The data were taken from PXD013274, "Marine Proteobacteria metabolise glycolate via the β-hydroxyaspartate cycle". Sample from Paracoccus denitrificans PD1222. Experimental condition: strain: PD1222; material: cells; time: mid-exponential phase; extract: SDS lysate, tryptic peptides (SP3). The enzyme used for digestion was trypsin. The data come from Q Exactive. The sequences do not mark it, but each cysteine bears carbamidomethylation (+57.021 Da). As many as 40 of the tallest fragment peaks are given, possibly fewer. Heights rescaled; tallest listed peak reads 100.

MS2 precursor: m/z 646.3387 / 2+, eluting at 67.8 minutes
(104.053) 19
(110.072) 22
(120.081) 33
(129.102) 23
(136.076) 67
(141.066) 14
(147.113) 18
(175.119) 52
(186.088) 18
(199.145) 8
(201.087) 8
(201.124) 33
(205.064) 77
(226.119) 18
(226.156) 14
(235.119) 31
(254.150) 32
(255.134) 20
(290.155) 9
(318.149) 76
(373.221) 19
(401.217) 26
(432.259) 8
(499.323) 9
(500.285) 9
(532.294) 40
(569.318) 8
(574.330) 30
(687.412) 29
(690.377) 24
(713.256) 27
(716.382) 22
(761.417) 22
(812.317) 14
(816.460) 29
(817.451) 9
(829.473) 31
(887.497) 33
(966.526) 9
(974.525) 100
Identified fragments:
y1 +R	175.119
y5	574.330
y6 +L	687.412
y7 +E	816.460
y8 +A	887.497
y9 +S	974.525
b2 +M[Oxidation]G	205.064
b3 +L	318.149
b2-CH4SO	141.066
b3-CH4SO	254.150
a3	290.155
internal AN	186.088
internal AE	201.087
internal LS	201.124
imm. M	104.053
Peptide: M[Oxidation]GLSAELANTLR, 99%
Modified residues: oxidation on M1
Chemical formula: C53H94N16O19S
Theoretical neutral mass: 1290.6602 Da
Bonds covered: 7 of 11
From protein: ATP synthase subunit delta (atpH, A1B8N7)
Measured neutral mass: 1290.663 Da